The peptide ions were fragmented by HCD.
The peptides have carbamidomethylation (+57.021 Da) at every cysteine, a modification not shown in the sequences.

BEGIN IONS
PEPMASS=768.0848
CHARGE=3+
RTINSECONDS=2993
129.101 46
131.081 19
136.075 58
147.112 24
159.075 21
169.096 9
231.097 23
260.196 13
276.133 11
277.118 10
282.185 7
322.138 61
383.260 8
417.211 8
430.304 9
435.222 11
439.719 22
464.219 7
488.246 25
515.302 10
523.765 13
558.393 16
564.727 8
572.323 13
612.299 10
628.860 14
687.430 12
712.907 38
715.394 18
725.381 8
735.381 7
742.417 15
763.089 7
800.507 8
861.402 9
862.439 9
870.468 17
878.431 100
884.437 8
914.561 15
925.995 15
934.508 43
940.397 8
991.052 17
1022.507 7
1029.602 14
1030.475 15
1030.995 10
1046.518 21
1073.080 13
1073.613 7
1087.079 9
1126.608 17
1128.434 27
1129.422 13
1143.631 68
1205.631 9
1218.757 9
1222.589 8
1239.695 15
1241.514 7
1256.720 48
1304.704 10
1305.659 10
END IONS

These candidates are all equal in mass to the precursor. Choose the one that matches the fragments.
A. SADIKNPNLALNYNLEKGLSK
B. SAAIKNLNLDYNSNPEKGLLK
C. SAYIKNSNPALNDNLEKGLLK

C. The b and y ion matches total 2 for A, 6 for B and 23 for C.

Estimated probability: 0.99
Ion assignments: {"b8": 878.43, "y10": 1143.63, "b3": 322.14, "Imm-Y": 136.08, "y11": 1256.72, "y1-18": 129.10, "y17(2+)": 934.51, "y13(2+)": 712.91, "b9(2+)": 488.25, "y1": 147.11, "b8(2+)": 439.72, "b2": 159.08, "b10": 1046.52, "a2": 131.08, "y19(3+)": 715.39, "y18(2+)": 991.05, "y16(2+)": 870.47, "y10-17": 1126.61, "y5": 558.39, "y8": 914.56, "y17-17(2+)": 926.00, "y11-17": 1239.70, "y11(2+)": 628.86, "y10(2+)": 572.32, "b10(2+)": 523.77, "y2": 260.20, "y6": 687.43, "b4": 435.22, "y9(2+)": 515.30, "internal-PA": 169.10, "b8-17": 861.40, "y4": 430.30, "b4-18": 417.21}